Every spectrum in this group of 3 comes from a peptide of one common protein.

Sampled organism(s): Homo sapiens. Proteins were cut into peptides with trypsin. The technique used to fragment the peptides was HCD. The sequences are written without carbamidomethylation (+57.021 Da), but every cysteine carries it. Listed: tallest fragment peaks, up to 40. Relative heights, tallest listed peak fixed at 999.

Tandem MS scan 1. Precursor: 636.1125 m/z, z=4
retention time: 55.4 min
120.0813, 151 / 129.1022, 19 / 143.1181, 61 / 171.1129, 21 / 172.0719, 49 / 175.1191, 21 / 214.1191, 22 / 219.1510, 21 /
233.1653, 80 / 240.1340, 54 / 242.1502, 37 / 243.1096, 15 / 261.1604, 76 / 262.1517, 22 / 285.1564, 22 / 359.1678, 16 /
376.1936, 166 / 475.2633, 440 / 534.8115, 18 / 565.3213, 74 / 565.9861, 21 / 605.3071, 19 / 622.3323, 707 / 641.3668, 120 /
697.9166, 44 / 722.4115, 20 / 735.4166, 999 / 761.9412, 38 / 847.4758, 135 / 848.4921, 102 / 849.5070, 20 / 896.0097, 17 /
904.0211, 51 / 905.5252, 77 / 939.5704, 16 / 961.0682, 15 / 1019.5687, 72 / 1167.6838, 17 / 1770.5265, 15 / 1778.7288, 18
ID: VASKGRGGLLEVNLQNGILFVNSR - 0.99
Ions assigned: y1 at 175.1191, y2 at 262.1517, y3 at 376.1936, y4 at 475.2633, y5 at 622.3323, y6 at 735.4166, y7 at 848.4921, y8 at 905.5252, y9 at 1019.5687, b2 at 171.1129, b10 at 939.5704, b11 2+ at 534.8115, b12 at 1167.6838, b13 2+ at 641.3668, b14 2+ at 697.9166, b15 2+ at 761.9412, b17 2+ at 847.4758, b17 3+ at 565.3213, b18 2+ at 904.0211, y3-NH3 at 359.1678, y5-NH3 at 605.3071, b3-H2O at 240.1340, a2 at 143.1181, internal NG at 172.0719, internal VN at 214.1191, internal LF-CO at 233.1653, internal LQ at 242.1502, internal QN at 243.1096, internal LF at 261.1604, internal NGI at 285.1564, imm. F at 120.0813

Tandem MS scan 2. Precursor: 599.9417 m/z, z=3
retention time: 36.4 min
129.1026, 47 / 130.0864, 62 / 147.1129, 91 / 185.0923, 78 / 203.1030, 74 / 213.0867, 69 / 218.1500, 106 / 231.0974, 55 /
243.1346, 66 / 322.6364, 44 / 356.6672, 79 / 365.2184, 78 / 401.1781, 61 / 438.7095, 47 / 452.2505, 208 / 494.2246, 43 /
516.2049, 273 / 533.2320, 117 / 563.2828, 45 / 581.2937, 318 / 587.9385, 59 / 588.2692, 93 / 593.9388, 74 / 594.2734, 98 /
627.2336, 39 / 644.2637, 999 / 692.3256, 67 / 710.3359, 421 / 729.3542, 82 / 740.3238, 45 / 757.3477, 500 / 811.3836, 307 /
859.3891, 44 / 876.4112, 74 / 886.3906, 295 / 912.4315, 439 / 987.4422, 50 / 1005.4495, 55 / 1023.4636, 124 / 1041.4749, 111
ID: DREDQLQ(+0.98)TTEESFAK - 0.99
Ions assigned: y1 at 147.1129, y2 at 218.1500, y3 at 365.2184, y4 at 452.2505, y5 at 581.2937, y6 at 710.3359, y7 at 811.3836, y8 at 912.4315, y9 at 1041.4749, b3 at 401.1781, b4 at 516.2049, b5 at 644.2637, b5 2+ at 322.6364, b6 at 757.3477, b7 at 886.3906, b8 at 987.4422, b8 2+ at 494.2246, y1-H2O at 129.1026, y1-NH3 at 130.0864, y5-H2O at 563.2828, y6-H2O at 692.3256, y9-H2O at 1023.4636, b5-NH3 at 627.2336, b6-NH3 at 740.3238, a6 at 729.3542, precursor-H2O 3+ at 593.9388, precursor-NH3 3+ at 594.2734, internal TT-H2O at 185.0923, internal TT at 203.1030, internal Q(+0.98)T-H2O at 213.0867, internal Q(+0.98)T at 231.0974, internal LQ(+0.98) at 243.1346

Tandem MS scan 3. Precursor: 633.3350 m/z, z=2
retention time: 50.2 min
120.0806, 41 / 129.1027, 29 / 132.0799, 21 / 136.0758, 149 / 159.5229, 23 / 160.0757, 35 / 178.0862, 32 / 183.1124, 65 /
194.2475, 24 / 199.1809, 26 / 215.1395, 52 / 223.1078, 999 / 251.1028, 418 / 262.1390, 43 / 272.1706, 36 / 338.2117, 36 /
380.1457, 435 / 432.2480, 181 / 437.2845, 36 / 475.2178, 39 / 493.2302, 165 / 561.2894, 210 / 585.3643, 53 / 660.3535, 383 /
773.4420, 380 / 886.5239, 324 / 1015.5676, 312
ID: SYEIIVEGIDK - 0.99
Ions assigned: y2 at 262.1390, y4 at 432.2480, y5 at 561.2894, y6 at 660.3535, y7 at 773.4420, y8 at 886.5239, y9 at 1015.5676, b2 at 251.1028, b3 at 380.1457, b4 at 493.2302, y1-H2O at 129.1027, b4-H2O at 475.2178, a2 at 223.1078, imm. Y at 136.0758

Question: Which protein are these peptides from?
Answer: Protocadherin alpha-4 (PCDHA4, Q9UN74).

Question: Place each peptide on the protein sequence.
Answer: VASKGRGGLLEVNLQNGILFVNSR (66-89), SYEIIVEGIDK (315-325), DREDQLQTTEESFAK (781-795).

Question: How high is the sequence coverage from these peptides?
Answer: Coverage: 50 of 947 residues, 5%.